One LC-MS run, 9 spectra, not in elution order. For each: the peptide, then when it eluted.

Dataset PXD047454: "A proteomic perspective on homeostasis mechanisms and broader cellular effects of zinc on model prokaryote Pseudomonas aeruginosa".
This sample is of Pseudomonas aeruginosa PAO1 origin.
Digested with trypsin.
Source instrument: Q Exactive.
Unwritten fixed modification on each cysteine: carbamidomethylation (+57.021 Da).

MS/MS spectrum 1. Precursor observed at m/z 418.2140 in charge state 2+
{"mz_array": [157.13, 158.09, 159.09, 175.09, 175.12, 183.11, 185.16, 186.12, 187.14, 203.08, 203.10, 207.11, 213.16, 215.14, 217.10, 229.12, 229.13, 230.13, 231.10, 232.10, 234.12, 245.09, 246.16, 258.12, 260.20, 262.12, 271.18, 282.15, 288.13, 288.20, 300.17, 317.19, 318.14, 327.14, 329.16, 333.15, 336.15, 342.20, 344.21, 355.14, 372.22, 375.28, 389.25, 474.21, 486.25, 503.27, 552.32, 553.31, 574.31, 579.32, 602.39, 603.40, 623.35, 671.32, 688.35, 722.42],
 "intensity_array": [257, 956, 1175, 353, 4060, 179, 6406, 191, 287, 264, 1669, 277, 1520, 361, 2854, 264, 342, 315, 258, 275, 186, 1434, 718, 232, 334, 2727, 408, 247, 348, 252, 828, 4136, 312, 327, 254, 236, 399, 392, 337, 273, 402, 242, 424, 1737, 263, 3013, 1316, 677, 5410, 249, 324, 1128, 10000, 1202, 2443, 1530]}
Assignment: FNAWAAR
Chance of being right: 99%
Alternatives: none
Identified fragments:
- y(1)-17, 158.09
- Imm-W, 159.09
- y(1), 175.12
- y(2)-17, 229.13
- a(2), 234.12
- b(2)-17, 245.09
- y(2), 246.16
- int(AW), 258.12
- b(2), 262.12
- y(3)-17, 300.17
- y(3), 317.19
- int(AWA), 329.16
- b(3), 333.15
- y(4)-17, 486.25
- y(4), 503.27
- y(5), 574.31
- y(6)-17, 671.32
- y(6), 688.35
Likely also present: LVAYTIR, 2+, precursor 418.25. Ions: b(2) 213.16, y(2) 288.20, y(3) 389.25, y(4) 552.32, y(5) 623.35, y(6) 722.42
tR = 74.1 min

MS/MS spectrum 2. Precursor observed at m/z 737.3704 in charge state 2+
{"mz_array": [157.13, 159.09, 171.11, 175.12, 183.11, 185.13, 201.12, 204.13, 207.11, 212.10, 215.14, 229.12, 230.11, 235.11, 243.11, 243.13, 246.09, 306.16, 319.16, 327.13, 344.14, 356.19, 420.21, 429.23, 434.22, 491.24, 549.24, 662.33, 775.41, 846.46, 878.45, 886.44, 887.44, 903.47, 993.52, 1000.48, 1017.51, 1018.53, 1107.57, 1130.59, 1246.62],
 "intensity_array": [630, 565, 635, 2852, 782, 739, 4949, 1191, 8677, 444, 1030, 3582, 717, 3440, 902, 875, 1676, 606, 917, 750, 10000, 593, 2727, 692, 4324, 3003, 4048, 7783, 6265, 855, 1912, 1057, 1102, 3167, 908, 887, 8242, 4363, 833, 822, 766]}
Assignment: LDDINQILDQMR
Chance of being right: 99%
Alternatives: none
Identified fragments:
- y(1), 175.12
- a(2), 201.12
- b(2), 229.12
- int(NQ), 243.11
- y(2), 306.16
- b(3), 344.14
- int(INQ), 356.19
- y(3), 434.22
- y(4), 549.24
- y(5), 662.33
- y(6), 775.41
- y(7)-17, 886.44
- y(7)-17 13C, 887.44
- y(7), 903.47
- y(8)-17, 1000.48
- y(8), 1017.51
- y(9), 1130.59
tR = 172.6 min

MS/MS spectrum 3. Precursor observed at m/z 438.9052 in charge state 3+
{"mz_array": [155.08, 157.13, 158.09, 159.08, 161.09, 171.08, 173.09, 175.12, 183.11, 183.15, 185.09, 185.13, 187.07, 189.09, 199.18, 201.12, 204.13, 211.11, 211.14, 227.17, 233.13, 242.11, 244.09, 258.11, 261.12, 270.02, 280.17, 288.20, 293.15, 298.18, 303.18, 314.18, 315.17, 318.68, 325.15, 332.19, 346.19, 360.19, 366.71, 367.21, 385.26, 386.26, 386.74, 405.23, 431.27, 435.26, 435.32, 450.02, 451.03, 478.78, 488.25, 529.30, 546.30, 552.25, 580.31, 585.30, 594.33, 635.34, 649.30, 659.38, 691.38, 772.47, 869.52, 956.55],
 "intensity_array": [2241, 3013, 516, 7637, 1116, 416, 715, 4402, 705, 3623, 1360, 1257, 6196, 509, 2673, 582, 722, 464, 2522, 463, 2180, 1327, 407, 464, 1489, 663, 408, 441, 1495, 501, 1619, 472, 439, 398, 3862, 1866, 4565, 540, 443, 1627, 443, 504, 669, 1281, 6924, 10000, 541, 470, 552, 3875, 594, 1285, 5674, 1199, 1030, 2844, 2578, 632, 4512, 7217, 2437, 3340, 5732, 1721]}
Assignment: GEATSPLIDKQR
Chance of being right: 99%
Alternatives: none
Identified fragments:
- int(AT-18), 155.08
- y(1)-17, 158.09
- a(2), 159.08
- int(TS-28), 161.09
- int(TS-18), 171.08
- int(AT), 173.09
- y(1), 175.12
- int(PL-28), 183.15
- int(SP), 185.09
- b(2), 187.07
- int(TS), 189.09
- int(LI-28), 199.18
- int(PL), 211.14
- int(LI), 227.17
- b(3), 258.11
- int(SPL-18), 280.17
- int(SPL), 298.18
- y(2), 303.18
- y(6)^2, 386.74
- y(3), 431.27
- y(7)^2, 435.26
- y(8)^2, 478.78
- y(9)^2, 529.30
- y(4), 546.30
- y(5), 659.38
- y(6), 772.47
- y(7), 869.52
- y(8), 956.55
tR = 40.2 min

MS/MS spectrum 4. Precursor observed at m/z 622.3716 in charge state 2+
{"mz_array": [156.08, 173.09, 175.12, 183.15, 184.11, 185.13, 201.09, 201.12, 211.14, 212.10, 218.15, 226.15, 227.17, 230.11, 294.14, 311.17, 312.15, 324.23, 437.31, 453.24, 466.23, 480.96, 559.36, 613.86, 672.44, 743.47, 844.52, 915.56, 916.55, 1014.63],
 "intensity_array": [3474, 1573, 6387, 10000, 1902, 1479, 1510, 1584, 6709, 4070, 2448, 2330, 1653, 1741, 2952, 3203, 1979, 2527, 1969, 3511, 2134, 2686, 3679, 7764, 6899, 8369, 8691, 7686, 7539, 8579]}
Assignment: QTVATALTGLLR
Chance of being right: 99%
Alternatives: none
Identified fragments:
- int(AT), 173.09
- y(1), 175.12
- int(AL), 185.13
- int(TV), 201.12
- b(2)-18, 212.10
- int(LL), 227.17
- b(2), 230.11
- b(3)-18, 311.17
- b(3)-17, 312.15
- y(5), 559.36
- precursor-17^2, 613.86
- y(6), 672.44
- y(7), 743.47
- y(8), 844.52
- y(9), 915.56
- y(10), 1014.63
tR = 160.8 min

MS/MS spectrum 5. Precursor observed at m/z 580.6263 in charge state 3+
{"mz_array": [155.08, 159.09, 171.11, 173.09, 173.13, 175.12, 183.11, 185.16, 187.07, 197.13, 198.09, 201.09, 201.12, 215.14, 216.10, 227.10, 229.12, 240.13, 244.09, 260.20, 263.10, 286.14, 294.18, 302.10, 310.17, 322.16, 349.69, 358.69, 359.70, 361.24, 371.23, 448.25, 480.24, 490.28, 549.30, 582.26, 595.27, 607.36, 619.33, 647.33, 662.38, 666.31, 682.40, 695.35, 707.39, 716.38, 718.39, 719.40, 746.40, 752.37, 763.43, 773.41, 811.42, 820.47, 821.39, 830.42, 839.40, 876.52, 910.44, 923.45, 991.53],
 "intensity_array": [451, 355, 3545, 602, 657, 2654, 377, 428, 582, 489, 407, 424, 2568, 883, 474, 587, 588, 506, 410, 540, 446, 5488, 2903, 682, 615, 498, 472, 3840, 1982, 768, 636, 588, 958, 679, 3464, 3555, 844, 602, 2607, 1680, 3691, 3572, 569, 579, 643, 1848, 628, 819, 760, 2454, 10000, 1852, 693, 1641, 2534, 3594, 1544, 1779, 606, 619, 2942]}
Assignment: YRFDIGSAGGPEETLK
Chance of being right: 99%
Alternatives: none
Identified fragments:
- int(GSA-18), 198.09
- int(GSA), 216.10
- y(2), 260.20
- int(DIG), 286.14
- y(5)^2, 310.17
- y(6)-18^2, 349.69
- y(6)^2, 358.69
- y(3), 361.24
- y(4), 490.28
- b(4), 582.26
- y(5), 619.33
- b(5), 695.35
- y(6), 716.38
- b(6), 752.37
- y(7), 773.41
- b(7)-18, 821.39
- y(8), 830.42
- b(7), 839.40
- b(8), 910.44
tR = 115.3 min

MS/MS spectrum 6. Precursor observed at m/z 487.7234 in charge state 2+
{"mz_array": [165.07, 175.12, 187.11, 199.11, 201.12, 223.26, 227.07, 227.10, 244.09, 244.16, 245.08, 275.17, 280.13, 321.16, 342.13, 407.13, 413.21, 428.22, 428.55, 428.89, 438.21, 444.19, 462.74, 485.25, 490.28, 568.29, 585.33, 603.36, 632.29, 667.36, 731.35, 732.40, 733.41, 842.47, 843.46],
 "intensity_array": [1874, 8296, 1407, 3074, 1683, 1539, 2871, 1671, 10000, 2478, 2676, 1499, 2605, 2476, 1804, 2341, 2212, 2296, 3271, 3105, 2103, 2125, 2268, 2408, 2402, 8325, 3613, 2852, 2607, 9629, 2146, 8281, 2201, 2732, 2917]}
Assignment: DQVM(ox)FYR
Chance of being right: 99%
Alternatives: none
Identified fragments:
- y(1), 175.12
- b(2)-17, 227.07
- b(2), 244.09
- y(2)-17, 321.16
- y(3), 485.25
- y(4)-64, 568.29
- y(4), 632.29
- y(5)-64, 667.36
- y(5), 731.35
tR = 69.8 min

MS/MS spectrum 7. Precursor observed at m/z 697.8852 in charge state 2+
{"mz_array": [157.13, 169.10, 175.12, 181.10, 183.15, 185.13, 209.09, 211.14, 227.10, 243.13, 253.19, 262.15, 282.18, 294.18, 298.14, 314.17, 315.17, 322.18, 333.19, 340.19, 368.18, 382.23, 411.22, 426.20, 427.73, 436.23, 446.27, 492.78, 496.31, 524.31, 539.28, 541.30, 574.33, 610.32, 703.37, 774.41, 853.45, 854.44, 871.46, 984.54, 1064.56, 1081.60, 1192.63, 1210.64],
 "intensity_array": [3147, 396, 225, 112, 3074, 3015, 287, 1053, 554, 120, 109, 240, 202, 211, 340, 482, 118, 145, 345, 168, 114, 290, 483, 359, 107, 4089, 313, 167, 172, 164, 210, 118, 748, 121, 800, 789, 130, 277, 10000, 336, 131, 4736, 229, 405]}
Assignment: ALEPIPAEQLASR
Chance of being right: 99%
Alternatives: none
Identified fragments:
- a(2), 157.13
- int(PA), 169.10
- y(1), 175.12
- int(PI-28), 183.15
- b(2), 185.13
- int(EP-18), 209.09
- int(PI), 211.14
- int(EP), 227.10
- int(LE), 243.13
- y(2), 262.15
- int(IPA), 282.18
- int(PAE), 298.14
- b(3), 314.17
- int(LEP-18), 322.18
- y(3), 333.19
- int(LEP), 340.19
- b(4), 411.22
- int(PAEQ), 426.20
- y(8)^2, 436.23
- y(4), 446.27
- y(9)^2, 492.78
- a(5), 496.31
- b(5), 524.31
- int(PAEQL), 539.28
- y(10)^2, 541.30
- y(5), 574.33
- y(6), 703.37
- y(7), 774.41
- y(8)-18, 853.45
- y(8)-17, 854.44
- y(8), 871.46
- y(9), 984.54
- y(10)-17, 1064.56
- y(10), 1081.60
- y(11)-18, 1192.63
- y(11), 1210.64
tR = 106.2 min

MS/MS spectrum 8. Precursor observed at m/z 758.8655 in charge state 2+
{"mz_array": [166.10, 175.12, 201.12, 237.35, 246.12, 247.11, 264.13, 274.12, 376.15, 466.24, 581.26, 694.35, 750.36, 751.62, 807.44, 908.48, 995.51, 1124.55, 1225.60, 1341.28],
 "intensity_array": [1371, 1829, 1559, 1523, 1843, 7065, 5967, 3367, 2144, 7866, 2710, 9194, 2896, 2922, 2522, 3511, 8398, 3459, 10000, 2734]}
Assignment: QYTESTLLDQYR
Chance of being right: 99%
Alternatives: none
Identified fragments:
- y(1), 175.12
- a(2), 264.13
- b(2)-18, 274.12
- b(3)-17, 376.15
- y(3), 466.24
- y(4), 581.26
- y(5), 694.35
- precursor-17^2, 750.36
- y(6), 807.44
- y(7), 908.48
- y(8), 995.51
- y(9), 1124.55
- y(10), 1225.60
tR = 114.1 min

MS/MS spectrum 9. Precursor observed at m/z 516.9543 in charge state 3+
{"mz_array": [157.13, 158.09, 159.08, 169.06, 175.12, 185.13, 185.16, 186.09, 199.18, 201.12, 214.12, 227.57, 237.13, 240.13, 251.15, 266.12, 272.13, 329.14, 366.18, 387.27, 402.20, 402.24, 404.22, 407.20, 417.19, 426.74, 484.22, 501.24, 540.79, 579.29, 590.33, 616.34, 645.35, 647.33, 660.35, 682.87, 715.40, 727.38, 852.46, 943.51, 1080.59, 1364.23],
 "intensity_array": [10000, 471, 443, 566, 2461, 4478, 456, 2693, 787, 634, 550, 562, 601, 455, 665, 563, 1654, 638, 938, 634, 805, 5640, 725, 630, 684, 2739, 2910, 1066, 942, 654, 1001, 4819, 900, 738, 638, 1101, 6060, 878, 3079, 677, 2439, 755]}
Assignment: ALANVDLHVVDGLGR
Chance of being right: 99%
Alternatives: none
Identified fragments:
- a(2), 157.13
- y(1)-17, 158.09
- y(1), 175.12
- b(2), 185.13
- int(AN), 186.09
- int(NV), 214.12
- int(HV), 237.13
- int(LH), 251.15
- int(NVD), 329.14
- y(4), 402.24
- y(8)^2, 426.74
- y(10)^2, 540.79
- y(11)^2, 590.33
- y(6), 616.34
- y(13)^2, 682.87
- y(7), 715.40
- y(8), 852.46
- y(10), 1080.59
tR = 129.3 min